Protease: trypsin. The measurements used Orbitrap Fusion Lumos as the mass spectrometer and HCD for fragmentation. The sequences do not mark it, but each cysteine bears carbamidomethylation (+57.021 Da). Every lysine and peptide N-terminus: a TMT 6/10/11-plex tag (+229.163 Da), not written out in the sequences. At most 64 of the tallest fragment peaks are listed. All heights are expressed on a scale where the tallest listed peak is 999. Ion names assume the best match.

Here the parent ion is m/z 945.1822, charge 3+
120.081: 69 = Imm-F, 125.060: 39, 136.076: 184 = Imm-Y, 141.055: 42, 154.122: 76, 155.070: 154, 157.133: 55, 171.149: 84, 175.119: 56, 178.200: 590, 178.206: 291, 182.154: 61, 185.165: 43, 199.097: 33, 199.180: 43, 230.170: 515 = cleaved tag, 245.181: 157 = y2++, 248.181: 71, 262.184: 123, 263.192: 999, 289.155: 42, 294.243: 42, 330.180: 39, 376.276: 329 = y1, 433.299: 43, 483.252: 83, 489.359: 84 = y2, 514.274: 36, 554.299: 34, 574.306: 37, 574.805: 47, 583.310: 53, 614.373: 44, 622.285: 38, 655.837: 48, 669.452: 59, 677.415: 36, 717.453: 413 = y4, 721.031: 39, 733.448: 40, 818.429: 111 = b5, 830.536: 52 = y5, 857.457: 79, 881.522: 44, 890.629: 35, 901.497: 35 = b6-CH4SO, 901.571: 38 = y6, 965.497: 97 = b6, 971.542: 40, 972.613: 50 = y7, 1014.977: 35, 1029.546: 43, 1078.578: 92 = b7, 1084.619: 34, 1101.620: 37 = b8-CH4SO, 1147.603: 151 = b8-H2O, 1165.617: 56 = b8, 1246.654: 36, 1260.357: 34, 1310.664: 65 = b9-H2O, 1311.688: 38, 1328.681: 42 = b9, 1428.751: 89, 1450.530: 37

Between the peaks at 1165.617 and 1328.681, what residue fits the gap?
The residue matching the gap of 163.064 is tyrosine (Y), residue mass 163.063.

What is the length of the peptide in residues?
The peptide has 21 residues.

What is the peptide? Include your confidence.
1. VM(+15.99)EVNFLSYVVM(+15.99)STAALPMLK [0.99]

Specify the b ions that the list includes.
b5, b6, b7, b8 and b9.